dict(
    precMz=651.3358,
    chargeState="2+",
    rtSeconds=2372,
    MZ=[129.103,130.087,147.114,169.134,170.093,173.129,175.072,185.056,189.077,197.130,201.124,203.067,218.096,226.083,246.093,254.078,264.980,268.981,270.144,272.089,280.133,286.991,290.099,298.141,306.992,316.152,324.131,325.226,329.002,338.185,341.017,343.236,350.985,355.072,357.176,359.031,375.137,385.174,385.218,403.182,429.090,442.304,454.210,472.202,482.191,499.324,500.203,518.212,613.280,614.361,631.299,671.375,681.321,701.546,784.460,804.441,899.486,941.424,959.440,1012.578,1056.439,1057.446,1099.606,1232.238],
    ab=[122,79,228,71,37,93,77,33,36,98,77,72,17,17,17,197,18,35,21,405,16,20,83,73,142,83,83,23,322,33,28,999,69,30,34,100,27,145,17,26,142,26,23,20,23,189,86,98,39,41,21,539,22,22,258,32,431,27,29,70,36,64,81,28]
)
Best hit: DSSLDLGDGVPVK
P(correct): 99%
Formula: C55H92N14O22 | Share of listed intensity explained: 73% | Source protein: Nuclear factor of activated T-cells, cytoplasmic 1 (NFATC1, O95644) | Taxon: Homo sapiens | Order taken from the database: D1-S2, G7-D8, P11-V12
Fragment matches:
129.103 y(1)-H2O
130.087 y(1)-NH3
147.114 y(1)
169.134 internal-VP-CO
173.129 internal-SL-CO
175.072 a(2)
185.056 b(2)-H2O
197.130 internal-VP
201.124 internal-SL
203.067 b(2)
272.089 b(3)-H2O
290.099 b(3)
298.141 internal-SLD-H2O
316.152 internal-SLD
325.226 y(3)-H2O
343.236 y(3)
385.174 b(4)-H2O
403.182 b(4)
442.304 y(4)
499.324 y(5)
500.203 b(5)-H2O
518.212 b(5)
613.280 b(6)-H2O
631.299 b(6)
671.375 y(7)
784.460 y(8)
899.486 y(9)
941.424 b(10)-H2O
959.440 b(10)
1012.578 y(10)
1099.606 y(11)

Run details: Sample origin: Homo sapiens. The fragmentation method was HCD.